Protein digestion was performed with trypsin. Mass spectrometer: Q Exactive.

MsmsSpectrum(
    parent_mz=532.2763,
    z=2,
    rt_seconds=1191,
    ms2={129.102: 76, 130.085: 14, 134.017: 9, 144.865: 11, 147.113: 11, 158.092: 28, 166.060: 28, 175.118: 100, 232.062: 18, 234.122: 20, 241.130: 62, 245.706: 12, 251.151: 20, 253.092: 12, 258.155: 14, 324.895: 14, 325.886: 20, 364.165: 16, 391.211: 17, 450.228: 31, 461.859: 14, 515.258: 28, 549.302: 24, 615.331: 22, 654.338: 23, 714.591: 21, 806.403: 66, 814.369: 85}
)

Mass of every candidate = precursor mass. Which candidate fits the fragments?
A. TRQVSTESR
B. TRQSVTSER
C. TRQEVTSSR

The answer is C.

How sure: 0.98
Fragment ions:
158.092	y1-17
175.118	y1
241.130	b2-17
258.155	b2
450.228	y4
515.258	b4
549.302	y5
806.403	y7